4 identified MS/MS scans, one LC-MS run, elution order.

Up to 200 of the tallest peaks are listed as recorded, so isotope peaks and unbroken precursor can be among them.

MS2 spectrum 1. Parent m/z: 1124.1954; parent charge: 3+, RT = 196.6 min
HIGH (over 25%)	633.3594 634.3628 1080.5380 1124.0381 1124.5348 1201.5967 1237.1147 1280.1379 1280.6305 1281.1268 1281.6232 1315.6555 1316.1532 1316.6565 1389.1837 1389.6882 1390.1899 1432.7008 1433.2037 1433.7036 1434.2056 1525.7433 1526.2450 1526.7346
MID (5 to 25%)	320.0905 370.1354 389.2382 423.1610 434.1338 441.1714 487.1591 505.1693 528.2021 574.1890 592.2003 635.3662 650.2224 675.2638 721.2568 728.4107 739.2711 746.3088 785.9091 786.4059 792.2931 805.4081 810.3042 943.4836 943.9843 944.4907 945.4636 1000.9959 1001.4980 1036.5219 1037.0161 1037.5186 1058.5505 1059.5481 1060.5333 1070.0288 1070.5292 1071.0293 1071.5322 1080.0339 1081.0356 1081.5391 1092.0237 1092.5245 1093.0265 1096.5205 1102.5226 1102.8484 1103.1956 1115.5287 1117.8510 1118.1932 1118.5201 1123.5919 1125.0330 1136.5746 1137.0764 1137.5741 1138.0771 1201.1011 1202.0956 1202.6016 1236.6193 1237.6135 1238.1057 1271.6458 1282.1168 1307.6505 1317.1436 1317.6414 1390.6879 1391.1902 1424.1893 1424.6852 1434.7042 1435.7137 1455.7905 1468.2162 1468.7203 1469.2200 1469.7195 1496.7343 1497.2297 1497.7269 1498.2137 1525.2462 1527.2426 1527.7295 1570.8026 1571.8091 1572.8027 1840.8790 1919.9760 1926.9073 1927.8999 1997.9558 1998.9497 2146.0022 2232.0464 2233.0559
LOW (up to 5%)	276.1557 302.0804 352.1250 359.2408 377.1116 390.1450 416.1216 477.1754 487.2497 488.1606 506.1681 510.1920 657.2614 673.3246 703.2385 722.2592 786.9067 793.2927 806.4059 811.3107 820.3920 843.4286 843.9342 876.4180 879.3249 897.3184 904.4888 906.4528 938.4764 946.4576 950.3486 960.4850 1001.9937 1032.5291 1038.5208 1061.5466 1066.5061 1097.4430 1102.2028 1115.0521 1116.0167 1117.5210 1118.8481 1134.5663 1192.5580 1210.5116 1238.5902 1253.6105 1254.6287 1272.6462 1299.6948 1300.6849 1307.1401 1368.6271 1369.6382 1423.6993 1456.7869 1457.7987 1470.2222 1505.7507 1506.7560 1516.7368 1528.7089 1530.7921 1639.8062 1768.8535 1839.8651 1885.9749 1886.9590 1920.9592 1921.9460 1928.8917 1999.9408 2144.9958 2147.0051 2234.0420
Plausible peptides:
1. DGM[Oxidation]GGASFASAELSADSLDDRPAVQVGDPFLEK selected as M+2 - 0.99
PTMs: oxidation on M3 | Elemental formula: C143H222N38O54S | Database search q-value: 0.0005 | Observed mass: 3369.564 Da (M+2 peak)
Fragment assignments: [(276.1557, "y2"), (389.2382, "y3"), (633.3594, "y5"), (805.4081, "y7"), (904.4888, "y8"), (1032.5291, "y9"), (1299.6948, "y12"), (1455.7905, "y13"), (728.4107, "y13++"), (1570.8026, "y14"), (785.9091, "y14++"), (843.4286, "y15++"), (1885.9749, "y17"), (943.4836, "y17++"), (1000.9959, "y18++"), (1036.5219, "y19++"), (1080.0339, "y20++"), (1136.5746, "y21++"), (1201.1011, "y22++"), (1236.6193, "y23++"), (1280.1379, "y24++"), (1315.6555, "y25++"), (1389.1837, "y26++"), (1432.7008, "y27++"), (1468.2162, "y28++"), (1496.7343, "y29++"), (1525.2462, "y30++"), (320.0905, "b3"), (377.1116, "b4"), (434.1338, "b5"), (505.1693, "b6"), (592.2003, "b7"), (739.2711, "b8"), (810.3042, "b9"), (1210.5116, "b13"), (1368.6271, "b28++"), (1071.0293, "y20-H2O++"), (1307.1401, "y25-NH3++"), (1423.6993, "y27-H2O++"), (1516.7368, "y30-NH3++"), (302.0804, "b3-H2O"), (370.1354, "b5-CH4SO"), (416.1216, "b5-H2O"), (441.1714, "b6-CH4SO"), (487.1591, "b6-H2O"), (528.2021, "b7-CH4SO"), (574.1890, "b7-H2O"), (721.2568, "b8-H2O"), (746.3088, "b9-CH4SO"), (792.2931, "b9-H2O"), (879.3249, "b10-H2O"), (950.3486, "b11-H2O"), (477.1754, "a6"), (1117.5210, "precursor-H2O+++"), (488.1606, "b6-H2O isotope"), (506.1681, "b6 isotope"), (634.3628, "y5 isotope"), (635.3662, "y5 2nd isotope"), (722.2592, "b8-H2O isotope"), (786.4059, "y14++ isotope"), (786.9067, "y14++ 2nd isotope"), (793.2927, "b9-H2O isotope"), (806.4059, "y7 isotope"), (811.3107, "b9 isotope"), (843.9342, "y15++ isotope"), (943.9843, "y17++ isotope"), (944.4907, "y17++ 2nd isotope"), (1001.4980, "y18++ isotope"), (1001.9937, "y18++ 2nd isotope"), (1037.0161, "y19++ isotope"), (1037.5186, "y19++ 2nd isotope"), (1071.5322, "y20-H2O++ isotope"), (1080.5380, "y20++ isotope"), (1081.0356, "y20++ 2nd isotope"), (1081.5391, "y20++ 3rd isotope"), (1117.8510, "precursor-H2O+++ isotope"), (1118.1932, "precursor-H2O+++ 2nd isotope"), (1118.5201, "precursor-H2O+++ 3rd isotope"), (1137.0764, "y21++ isotope"), (1137.5741, "y21++ 2nd isotope"), (1138.0771, "y21++ 3rd isotope"), (1201.5967, "y22++ isotope"), (1202.0956, "y22++ 2nd isotope"), (1202.6016, "y22++ 3rd isotope"), (1237.1147, "y23++ isotope"), (1237.6135, "y23++ 2nd isotope"), (1238.1057, "y23++ 3rd isotope"), (1280.6305, "y24++ isotope"), (1281.1268, "y24++ 2nd isotope"), (1281.6232, "y24++ 3rd isotope"), (1307.6505, "y25-NH3++ isotope"), (1316.1532, "y25++ isotope"), (1316.6565, "y25++ 2nd isotope"), (1389.6882, "y26++ isotope"), (1390.1899, "y26++ 2nd isotope"), (1390.6879, "y26++ 3rd isotope"), (1424.1893, "y27-H2O++ isotope"), (1424.6852, "y27-H2O++ 2nd isotope"), (1433.2037, "y27++ isotope"), (1433.7036, "y27++ 2nd isotope"), (1434.2056, "y27++ 3rd isotope"), (1456.7869, "y13 isotope"), (1457.7987, "y13 2nd isotope"), (1468.7203, "y28++ isotope"), (1469.2200, "y28++ 2nd isotope"), (1469.7195, "y28++ 3rd isotope"), (1497.2297, "y29++ isotope"), (1497.7269, "y29++ 2nd isotope"), (1525.7433, "y30++ isotope"), (1526.2450, "y30++ 2nd isotope"), (1526.7346, "y30++ 3rd isotope"), (1571.8091, "y14 isotope"), (1572.8027, "y14 2nd isotope")]

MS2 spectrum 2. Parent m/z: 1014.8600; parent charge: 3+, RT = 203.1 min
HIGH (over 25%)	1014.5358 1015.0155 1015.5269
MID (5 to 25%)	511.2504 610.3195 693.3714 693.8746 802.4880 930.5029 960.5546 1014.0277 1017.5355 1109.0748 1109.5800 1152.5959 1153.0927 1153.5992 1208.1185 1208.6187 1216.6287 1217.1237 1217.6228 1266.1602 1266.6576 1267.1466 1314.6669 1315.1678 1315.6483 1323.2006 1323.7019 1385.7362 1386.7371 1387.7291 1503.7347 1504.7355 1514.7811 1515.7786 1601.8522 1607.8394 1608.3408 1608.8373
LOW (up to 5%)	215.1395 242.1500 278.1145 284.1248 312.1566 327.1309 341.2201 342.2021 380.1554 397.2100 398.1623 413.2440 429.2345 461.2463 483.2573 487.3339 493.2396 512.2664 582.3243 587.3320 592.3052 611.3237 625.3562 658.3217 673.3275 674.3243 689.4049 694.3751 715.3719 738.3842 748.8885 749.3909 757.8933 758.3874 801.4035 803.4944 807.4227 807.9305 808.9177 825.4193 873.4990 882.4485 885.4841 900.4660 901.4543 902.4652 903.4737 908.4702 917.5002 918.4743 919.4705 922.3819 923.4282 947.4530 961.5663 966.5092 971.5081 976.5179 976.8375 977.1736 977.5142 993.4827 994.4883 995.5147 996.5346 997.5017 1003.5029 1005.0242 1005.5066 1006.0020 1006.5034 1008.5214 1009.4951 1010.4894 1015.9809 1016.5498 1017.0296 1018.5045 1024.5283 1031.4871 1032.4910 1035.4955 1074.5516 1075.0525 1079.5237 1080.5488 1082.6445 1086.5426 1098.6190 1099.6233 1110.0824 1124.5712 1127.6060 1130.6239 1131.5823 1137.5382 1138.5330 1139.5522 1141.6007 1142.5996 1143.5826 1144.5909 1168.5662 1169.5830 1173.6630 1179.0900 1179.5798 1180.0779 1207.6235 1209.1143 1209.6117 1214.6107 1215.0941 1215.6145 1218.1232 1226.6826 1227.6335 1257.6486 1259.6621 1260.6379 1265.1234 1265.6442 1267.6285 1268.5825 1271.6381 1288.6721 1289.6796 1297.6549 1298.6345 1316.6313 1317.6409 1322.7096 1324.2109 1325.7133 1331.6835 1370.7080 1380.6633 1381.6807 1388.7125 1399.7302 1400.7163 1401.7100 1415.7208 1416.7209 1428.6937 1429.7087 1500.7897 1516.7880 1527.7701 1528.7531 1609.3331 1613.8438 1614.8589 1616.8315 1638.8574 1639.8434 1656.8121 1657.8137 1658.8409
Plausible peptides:
1. GGPGELVQSGQTGFLVEPDNVSALSDALKR selected as M+1 - 0.99
PTMs: none | Elemental formula: C131H213N37O46 | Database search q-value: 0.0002 | Observed mass: 3041.558 Da (M+1 peak)
Fragment assignments: [(487.3339, "y4"), (689.4049, "y6"), (802.4880, "y7"), (873.4990, "y8"), (960.5546, "y9"), (1173.6630, "y11"), (587.3320, "y11++"), (1288.6721, "y12"), (1385.7362, "y13"), (693.3714, "y13++"), (1514.7811, "y14"), (757.8933, "y14++"), (1613.8438, "y15"), (807.4227, "y15++"), (1016.5498, "y19++"), (1080.5488, "y20++"), (1109.0748, "y21++"), (1152.5959, "y22++"), (1216.6287, "y23++"), (1266.1602, "y24++"), (1322.7096, "y25++"), (1415.7208, "y27++"), (995.5147, "y29+++"), (398.1623, "b5"), (511.2504, "b6"), (610.3195, "b7"), (738.3842, "b8"), (825.4193, "b9"), (1168.5662, "b13"), (1315.6483, "b14"), (1428.6937, "b15"), (1527.7701, "b16"), (1656.8121, "b17"), (1271.6381, "y12-NH3"), (748.8885, "y14-H2O++"), (1143.5826, "y22-H2O++"), (1207.6235, "y23-H2O++"), (1208.1185, "y23-NH3++"), (1257.6486, "y24-NH3++"), (380.1554, "b5-H2O"), (493.2396, "b6-H2O"), (592.3052, "b7-H2O"), (483.2573, "a6"), (582.3243, "a7"), (1400.7163, "a15"), (1008.5214, "precursor-H2O+++"), (284.1248, "int PGE"), (327.1309, "int PDN"), (341.2201, "int LVQ"), (342.2021, "int ELV"), (397.2100, "int PGEL"), (611.3237, "b7 isotope"), (693.8746, "y13++ isotope"), (694.3751, "y13++ 2nd isotope"), (749.3909, "y14-H2O++ isotope"), (803.4944, "y7 isotope"), (807.9305, "y15++ isotope"), (961.5663, "y9 isotope"), (1109.5800, "y21++ isotope"), (1110.0824, "y21++ 2nd isotope"), (1153.0927, "y22++ isotope"), (1153.5992, "y22++ 2nd isotope"), (1208.6187, "y23-NH3++ isotope"), (1209.1143, "y23-NH3++ 2nd isotope"), (1209.6117, "y23-NH3++ 3rd isotope"), (1217.1237, "y23++ isotope"), (1217.6228, "y23++ 2nd isotope"), (1218.1232, "y23++ 3rd isotope"), (1266.6576, "y24++ isotope"), (1289.6796, "y12 isotope"), (1323.2006, "y25++ isotope"), (1323.7019, "y25++ 2nd isotope"), (1324.2109, "y25++ 3rd isotope"), (1386.7371, "y13 isotope"), (1387.7291, "y13 2nd isotope"), (1401.7100, "a15 isotope"), (1429.7087, "b15 isotope"), (1515.7786, "y14 isotope"), (1516.7880, "y14 2nd isotope"), (1614.8589, "y15 isotope"), (1657.8137, "b17 isotope")]

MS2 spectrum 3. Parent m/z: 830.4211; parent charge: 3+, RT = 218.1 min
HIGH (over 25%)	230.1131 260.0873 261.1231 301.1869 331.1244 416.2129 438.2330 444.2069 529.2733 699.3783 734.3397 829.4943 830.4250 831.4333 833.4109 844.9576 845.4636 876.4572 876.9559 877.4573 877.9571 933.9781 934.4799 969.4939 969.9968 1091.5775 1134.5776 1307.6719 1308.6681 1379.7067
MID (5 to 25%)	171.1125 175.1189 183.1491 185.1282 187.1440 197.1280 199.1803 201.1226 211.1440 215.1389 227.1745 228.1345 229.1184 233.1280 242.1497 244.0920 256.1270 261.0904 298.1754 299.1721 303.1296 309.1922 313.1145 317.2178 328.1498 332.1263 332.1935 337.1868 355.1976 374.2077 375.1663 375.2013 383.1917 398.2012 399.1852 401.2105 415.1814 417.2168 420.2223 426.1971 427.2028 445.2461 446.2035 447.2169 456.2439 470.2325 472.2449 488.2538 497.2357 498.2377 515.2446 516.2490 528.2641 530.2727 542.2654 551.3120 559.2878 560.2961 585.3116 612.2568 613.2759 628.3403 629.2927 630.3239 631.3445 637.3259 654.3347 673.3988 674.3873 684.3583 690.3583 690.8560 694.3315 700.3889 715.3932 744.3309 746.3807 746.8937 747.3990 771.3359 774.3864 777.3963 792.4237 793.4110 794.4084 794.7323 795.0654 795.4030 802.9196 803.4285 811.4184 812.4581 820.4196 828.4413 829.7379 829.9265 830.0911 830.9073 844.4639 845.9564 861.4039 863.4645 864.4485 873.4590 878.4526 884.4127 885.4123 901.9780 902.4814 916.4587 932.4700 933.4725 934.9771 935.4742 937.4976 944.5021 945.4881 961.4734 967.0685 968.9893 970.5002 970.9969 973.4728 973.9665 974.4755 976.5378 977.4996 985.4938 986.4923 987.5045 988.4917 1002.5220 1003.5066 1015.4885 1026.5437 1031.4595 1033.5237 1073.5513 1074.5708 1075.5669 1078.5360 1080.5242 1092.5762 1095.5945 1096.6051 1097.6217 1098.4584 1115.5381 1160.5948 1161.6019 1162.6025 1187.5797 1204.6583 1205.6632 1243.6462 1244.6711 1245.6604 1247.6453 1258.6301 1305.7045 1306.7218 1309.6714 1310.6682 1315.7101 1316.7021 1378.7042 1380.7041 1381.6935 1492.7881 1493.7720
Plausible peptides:
1. GDEPMAVALPVTPDPWIAVGAPER selected as M+1 - 0.90
PTMs: none | Elemental formula: C112H174N28O34S | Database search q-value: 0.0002 | Observed mass: 2488.241 Da (M+1 peak)
Fragment assignments: [(175.1189, "y1"), (401.2105, "y3"), (472.2449, "y4"), (529.2733, "y5"), (628.3403, "y6"), (699.3783, "y7"), (812.4581, "y8"), (1095.5945, "y10"), (1307.6719, "y12"), (654.3347, "y12++"), (802.9196, "y15++"), (944.5021, "y18++"), (771.3359, "b8"), (884.4127, "b9"), (1080.5242, "b11"), (794.4084, "y15-NH3++"), (830.0911, "precursor+++"), (530.2727, "y5 isotope"), (803.4285, "y15++ isotope"), (830.4250, "precursor+++ isotope"), (885.4123, "b9 isotope"), (1096.6051, "y10 isotope"), (1308.6681, "y12 isotope"), (1309.6714, "y12 2nd isotope"), (1310.6682, "y12 3rd isotope")]

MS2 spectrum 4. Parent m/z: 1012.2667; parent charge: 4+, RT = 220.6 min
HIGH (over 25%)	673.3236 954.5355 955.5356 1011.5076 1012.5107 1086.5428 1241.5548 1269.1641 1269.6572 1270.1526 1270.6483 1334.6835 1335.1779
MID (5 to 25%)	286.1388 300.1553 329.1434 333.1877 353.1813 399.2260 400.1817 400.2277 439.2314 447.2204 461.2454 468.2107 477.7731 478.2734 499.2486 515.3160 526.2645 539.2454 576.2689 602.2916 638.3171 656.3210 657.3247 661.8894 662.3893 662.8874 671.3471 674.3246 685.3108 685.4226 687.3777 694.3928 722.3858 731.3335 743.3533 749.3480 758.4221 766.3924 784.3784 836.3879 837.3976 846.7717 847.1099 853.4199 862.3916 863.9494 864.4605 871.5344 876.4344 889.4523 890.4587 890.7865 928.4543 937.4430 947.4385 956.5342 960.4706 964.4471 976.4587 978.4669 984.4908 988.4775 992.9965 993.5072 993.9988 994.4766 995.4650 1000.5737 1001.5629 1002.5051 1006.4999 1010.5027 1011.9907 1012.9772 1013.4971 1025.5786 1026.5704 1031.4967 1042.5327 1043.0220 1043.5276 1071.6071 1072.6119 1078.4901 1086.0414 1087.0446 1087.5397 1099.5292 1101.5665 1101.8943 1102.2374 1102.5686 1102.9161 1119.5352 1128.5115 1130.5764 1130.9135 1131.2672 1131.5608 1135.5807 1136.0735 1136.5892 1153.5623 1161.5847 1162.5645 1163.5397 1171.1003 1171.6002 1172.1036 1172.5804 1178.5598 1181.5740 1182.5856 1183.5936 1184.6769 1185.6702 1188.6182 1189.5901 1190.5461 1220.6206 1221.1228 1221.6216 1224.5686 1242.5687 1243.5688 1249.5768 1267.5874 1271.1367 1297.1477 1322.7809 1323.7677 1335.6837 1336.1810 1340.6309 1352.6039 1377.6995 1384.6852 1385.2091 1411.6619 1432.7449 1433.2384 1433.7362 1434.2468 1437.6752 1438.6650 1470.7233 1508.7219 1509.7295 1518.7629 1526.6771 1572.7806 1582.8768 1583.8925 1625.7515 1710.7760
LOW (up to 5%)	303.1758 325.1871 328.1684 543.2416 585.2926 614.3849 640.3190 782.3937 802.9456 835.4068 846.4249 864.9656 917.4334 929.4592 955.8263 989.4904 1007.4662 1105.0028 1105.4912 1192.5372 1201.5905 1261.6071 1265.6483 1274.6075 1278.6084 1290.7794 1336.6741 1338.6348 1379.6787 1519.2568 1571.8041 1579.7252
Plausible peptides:
1. EQLDAVSPGLGNPVMPVAVSVEEPEDEREELLVTLQR selected as M+1 - 0.90
PTMs: none | Elemental formula: C174H286N46O62S | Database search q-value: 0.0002 | Observed mass: 4045.038 Da (M+1 peak)
Fragment assignments: [(303.1758, "y2"), (863.9494, "y14++"), (928.4543, "y15++"), (992.9965, "y16++"), (1042.5327, "y17++"), (1086.0414, "y18++"), (1135.5807, "y19++"), (1171.1003, "y20++"), (1220.6206, "y21++"), (1269.1641, "y22++"), (846.4249, "y22+++"), (1334.6835, "y23++"), (1432.7449, "y25++"), (1101.5665, "y30+++"), (1130.5764, "y31+++"), (656.3210, "b6"), (743.3533, "b7"), (1010.5027, "b10"), (1181.5740, "b12"), (1278.6084, "b13"), (1377.6995, "b14"), (1508.7219, "b15"), (984.4908, "y16-NH3++"), (1162.5645, "y20-NH3++"), (353.1813, "b3-H2O"), (468.2107, "b4-H2O"), (539.2454, "b5-H2O"), (638.3171, "b6-H2O"), (1261.6071, "b13-NH3"), (286.1388, "int DAV"), (300.1553, "int LDA"), (325.1871, "int PGLG"), (328.1684, "int PVM"), (399.2260, "int LDAV"), (439.2314, "int PGLGN"), (400.2277, "int LDAV isotope"), (657.3247, "b6 isotope"), (1011.5076, "b10 isotope"), (1012.5107, "b10 2nd isotope"), (1086.5428, "y18++ isotope"), (1087.0446, "y18++ 2nd isotope"), (1087.5397, "y18++ 3rd isotope"), (1101.8943, "y30+++ isotope"), (1102.2374, "y30+++ 2nd isotope"), (1102.5686, "y30+++ 3rd isotope"), (1130.9135, "y31+++ isotope"), (1136.0735, "y19++ isotope"), (1171.6002, "y20++ isotope"), (1172.1036, "y20++ 2nd isotope"), (1182.5856, "b12 isotope"), (1183.5936, "b12 2nd isotope"), (1221.1228, "y21++ isotope"), (1221.6216, "y21++ 2nd isotope"), (1269.6572, "y22++ isotope"), (1270.1526, "y22++ 2nd isotope"), (1270.6483, "y22++ 3rd isotope"), (1335.1779, "y23++ isotope"), (1335.6837, "y23++ 2nd isotope"), (1336.1810, "y23++ 3rd isotope"), (1433.2384, "y25++ isotope"), (1433.7362, "y25++ 2nd isotope"), (1434.2468, "y25++ 3rd isotope"), (1509.7295, "b15 isotope")]

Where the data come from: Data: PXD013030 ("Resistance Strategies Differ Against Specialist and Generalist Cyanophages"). Sample conditions: organism: Synechococcus; treatment: uninfected. Proteins were cut into peptides with trypsin. The instrument was Q Exactive, and the fragmentation method was HCD.